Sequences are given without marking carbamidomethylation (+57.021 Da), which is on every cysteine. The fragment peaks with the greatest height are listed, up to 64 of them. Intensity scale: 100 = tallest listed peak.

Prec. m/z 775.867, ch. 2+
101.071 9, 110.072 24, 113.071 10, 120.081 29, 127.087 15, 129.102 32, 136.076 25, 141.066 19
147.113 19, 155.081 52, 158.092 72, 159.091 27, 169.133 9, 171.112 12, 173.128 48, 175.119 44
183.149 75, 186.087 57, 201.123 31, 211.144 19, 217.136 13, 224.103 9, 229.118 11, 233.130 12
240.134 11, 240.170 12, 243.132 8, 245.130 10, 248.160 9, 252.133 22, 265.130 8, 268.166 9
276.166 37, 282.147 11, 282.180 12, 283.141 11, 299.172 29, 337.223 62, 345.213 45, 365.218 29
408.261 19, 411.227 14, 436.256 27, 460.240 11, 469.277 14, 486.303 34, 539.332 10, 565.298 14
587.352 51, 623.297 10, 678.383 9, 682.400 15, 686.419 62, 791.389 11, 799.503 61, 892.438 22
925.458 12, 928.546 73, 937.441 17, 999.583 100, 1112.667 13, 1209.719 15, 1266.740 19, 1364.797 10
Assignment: NAIEWWQYDPTK
How sure: firm
Close rivals: none found
PTMs: none; Elemental formula: C73H99N17O21; Bond coverage: 8 of 11; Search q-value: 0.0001; Protein match: Acyl-CoA desaturase (NCU05259, Q7S8C6); Position in protein: 288-299; Protein's organism: Neurospora crassa; Neutral mass: 1549.719 Da; Stretches of unproven order: N1-A2, E4-W5, W6-Q7
Annotated peaks: 101.071 [Imm-Q]; 129.102 [y1-H2O+]; 136.076 [Imm-Y]; 147.113 [y1+]; 158.092 [a2+]; 159.091 [Imm-W]; 186.087 [b2+]; 248.160 [y2+]; 282.147 [b3-NH3+]; 299.172 [b3+]; 345.213 [y3+]; 460.240 [y4+]; 623.297 [y5+]; 937.441 [y7+]

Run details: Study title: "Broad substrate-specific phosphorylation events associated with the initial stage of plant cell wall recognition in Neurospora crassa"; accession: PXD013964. The sample originates from Neurospora crassa. Conditions of this sample: strain: FGSC 2489; genotype: wild type; medium: Vogel's salts, pre-grown on 2% sucrose; treatment: glucomannodextrins; dose: 2 mM; time: 2 minute. enzyme=trypsin. The instrument was Q Exactive.